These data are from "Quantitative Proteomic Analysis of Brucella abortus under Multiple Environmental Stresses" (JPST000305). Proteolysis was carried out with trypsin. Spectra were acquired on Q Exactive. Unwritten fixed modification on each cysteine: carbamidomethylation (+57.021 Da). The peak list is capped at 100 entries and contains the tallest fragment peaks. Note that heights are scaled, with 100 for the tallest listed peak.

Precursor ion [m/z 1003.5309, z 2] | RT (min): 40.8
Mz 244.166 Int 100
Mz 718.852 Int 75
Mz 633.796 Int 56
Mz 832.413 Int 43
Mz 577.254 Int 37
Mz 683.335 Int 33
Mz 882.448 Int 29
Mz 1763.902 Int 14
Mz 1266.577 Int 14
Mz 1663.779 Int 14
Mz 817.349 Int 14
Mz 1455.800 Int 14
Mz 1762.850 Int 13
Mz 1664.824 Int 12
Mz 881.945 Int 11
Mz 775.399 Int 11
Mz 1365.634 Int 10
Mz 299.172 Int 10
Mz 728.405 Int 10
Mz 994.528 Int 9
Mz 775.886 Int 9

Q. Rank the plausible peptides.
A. TNTAYHEAGHAIVALNVPK - 0.99

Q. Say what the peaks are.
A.
m/z 244.166: y2
m/z 299.172: internal ALN
m/z 577.254: b11²⁺
m/z 633.796: b12²⁺
m/z 683.335: b13²⁺
m/z 718.852: b14²⁺
m/z 728.405: y14²⁺
m/z 775.399: b15²⁺
m/z 817.349: b7
m/z 832.413: b16²⁺
m/z 881.945: b17²⁺
m/z 994.528: prec-H2O²⁺
m/z 1266.577: b12
m/z 1365.634: b13
m/z 1455.800: y14

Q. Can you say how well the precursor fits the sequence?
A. +4.5 ppm, based on a calculated m/z of 1003.5263.